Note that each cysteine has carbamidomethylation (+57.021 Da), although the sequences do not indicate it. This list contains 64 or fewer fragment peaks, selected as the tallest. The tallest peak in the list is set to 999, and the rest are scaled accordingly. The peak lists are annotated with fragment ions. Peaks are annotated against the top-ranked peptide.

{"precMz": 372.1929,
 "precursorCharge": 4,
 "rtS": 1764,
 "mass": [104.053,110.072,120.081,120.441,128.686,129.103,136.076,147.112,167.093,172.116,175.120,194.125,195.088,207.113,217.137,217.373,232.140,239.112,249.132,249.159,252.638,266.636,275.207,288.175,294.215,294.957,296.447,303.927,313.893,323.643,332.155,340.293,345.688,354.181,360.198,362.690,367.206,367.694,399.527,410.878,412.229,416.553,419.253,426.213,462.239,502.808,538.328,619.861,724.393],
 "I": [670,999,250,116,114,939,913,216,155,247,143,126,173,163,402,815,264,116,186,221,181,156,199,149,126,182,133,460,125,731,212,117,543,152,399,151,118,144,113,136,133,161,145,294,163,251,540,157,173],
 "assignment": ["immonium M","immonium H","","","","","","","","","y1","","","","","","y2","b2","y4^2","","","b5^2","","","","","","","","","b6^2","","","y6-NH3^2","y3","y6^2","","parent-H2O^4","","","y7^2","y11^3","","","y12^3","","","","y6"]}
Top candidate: THGVHMVLNHQGR, probability 0.99
Modified residues: none | Chemical formula: C62H100N24O17S | Precursor error: +0.4 ppm | Share of listed intensity explained: 31% | Bond coverage: 9 of 12 | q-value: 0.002 | Source protein: Epithelial splicing regulatory protein 1 (Esrp1, Q3US41) | Residues: 473-485

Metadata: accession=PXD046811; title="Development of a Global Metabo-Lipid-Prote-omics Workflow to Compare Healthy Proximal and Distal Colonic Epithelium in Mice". This sample is of Mus musculus origin. Experimental condition: genotype: wild type; health: healthy. The proteins had been digested by trypsin. The mass spectrometer used was Q Exactive HF-X, with HCD as the fragmentation method.